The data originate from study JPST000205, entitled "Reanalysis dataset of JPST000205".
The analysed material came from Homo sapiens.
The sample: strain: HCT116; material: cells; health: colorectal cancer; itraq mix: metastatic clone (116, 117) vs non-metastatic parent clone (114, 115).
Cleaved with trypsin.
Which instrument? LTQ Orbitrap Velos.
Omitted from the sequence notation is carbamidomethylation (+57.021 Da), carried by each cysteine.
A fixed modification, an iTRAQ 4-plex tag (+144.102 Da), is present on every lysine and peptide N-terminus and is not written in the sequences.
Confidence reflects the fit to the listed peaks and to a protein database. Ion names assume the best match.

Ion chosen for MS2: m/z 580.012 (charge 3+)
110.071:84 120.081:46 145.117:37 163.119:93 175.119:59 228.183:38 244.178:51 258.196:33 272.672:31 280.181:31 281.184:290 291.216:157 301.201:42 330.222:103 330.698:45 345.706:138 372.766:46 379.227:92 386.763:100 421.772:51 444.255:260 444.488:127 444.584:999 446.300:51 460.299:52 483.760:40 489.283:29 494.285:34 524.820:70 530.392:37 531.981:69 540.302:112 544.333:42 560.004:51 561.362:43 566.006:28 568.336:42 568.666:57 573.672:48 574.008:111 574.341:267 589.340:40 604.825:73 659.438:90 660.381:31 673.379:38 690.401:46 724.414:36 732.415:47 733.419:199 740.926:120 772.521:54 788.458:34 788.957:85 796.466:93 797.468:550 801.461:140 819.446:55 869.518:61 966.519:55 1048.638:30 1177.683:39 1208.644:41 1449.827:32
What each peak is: 291.216 (y1 +K) | 561.362 (y3 +NR) | 281.184 (y3^2+) | 690.401 (y4 +E) | 345.706 (y4^2+) | 819.446 (y5 +E) | 966.519 (y6 +F) | 483.760 (y6^2+) | 540.302 (y7^2+ +L) | 1208.644 (y8 +E) | 604.825 (y8^2+) | 740.926 (y9^2+ +K) | 494.285 (y9^3+) | 258.196 (b1 +L) | 530.392 (b2 +K) | 659.438 (b3 +E) | 330.222 (b3^2+) | 772.521 (b4 +L) | 386.763 (b4^2+) | 460.299 (b5^2+ +F) | 1048.638 (b6 +E) | 524.820 (b6^2+) | 1177.683 (b7 +E) | 589.340 (b7^2+) | 724.414 (b9^2+ +NR) | 544.333 (y3-NH3) | 272.672 (y3-NH3^2+) | 673.379 (y4-NH3) | 732.415 (y9-NH3^2+) | 574.008 (prec-H2O^3+) | 574.341 (prec-NH3^3+) | 869.518 (prec^2+) | 120.081 (imm(F))
Putative peptide: LKELFEENRK (0.99)
Modified residues: only the fixed ones
Elemental formula: C70[13C]9H132N19[15N]3O21
Explained intensity: 41%
Bonds covered: 8 of 9
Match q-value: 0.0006
Species: Homo sapiens
Observed mass: 1737.014 Da
Residues whose order the peaks leave open: N8-R9